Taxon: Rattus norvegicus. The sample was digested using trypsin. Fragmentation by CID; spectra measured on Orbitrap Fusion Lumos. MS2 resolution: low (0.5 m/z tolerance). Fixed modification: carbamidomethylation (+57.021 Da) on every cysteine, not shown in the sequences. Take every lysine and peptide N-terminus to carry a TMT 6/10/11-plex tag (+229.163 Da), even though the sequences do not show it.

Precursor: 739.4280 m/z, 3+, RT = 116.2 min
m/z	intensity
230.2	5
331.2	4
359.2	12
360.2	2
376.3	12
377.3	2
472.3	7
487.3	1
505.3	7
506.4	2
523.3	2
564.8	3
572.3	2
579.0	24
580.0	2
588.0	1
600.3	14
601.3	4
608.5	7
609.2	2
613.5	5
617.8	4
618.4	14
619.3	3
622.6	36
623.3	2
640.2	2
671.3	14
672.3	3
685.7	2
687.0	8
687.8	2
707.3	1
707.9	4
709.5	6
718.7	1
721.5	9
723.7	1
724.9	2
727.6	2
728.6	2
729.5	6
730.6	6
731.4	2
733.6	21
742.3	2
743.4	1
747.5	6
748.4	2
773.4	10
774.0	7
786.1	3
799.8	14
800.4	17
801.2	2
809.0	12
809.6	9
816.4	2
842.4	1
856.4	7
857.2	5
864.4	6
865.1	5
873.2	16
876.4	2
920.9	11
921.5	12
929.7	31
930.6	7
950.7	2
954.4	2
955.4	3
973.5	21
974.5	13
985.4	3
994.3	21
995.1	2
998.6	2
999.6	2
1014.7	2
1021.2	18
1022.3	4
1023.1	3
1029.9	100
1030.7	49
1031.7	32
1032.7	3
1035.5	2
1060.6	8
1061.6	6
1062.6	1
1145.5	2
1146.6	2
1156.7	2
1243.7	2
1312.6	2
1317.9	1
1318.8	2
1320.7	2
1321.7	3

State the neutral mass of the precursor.
Mass (neutral) 2215.262 Da, computed as (m/z − 1.00728) × 3.

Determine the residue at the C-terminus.
That is lysine (K).

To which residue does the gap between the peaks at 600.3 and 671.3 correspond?
The gap equals 71.0 and corresponds to alanine (A), which has a residue mass of 71.0.

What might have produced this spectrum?
ELQAAGKSPEELEK (prob. 0.99)

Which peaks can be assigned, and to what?
331.2 [a1], 359.2 [b1], 360.2 [b1 isotope], 376.3 [y1], 377.3 [y1 isotope], 472.3 [b2], 505.3 [y2], 506.4 [y2 isotope], 579.0 [b7(2+)], 600.3 [b3], 613.5 [b8-H2O(2+)], 618.4 [y3], 619.3 [y3 isotope], 622.6 [b8(2+)], 671.3 [b4], 672.3 [b4 isotope], 709.5 [y8(2+)], 733.6 [precursor-H2O(3+)], 747.5 [y4], 748.4 [y4 isotope], 773.4 [y10(2+)], 799.8 [b11(2+) or y11-H2O(2+)], 809.0 [y11(2+)], 856.4 [b12(2+)], 873.2 [y12(2+)], 929.7 [y13(2+)], 955.4 [y6-H2O], 973.5 [y6], 974.5 [y6 isotope], 1060.6 [y7], 1061.6 [y7 isotope], 1156.7 [b7], 1243.7 [b8]

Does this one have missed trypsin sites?
1, located after K7.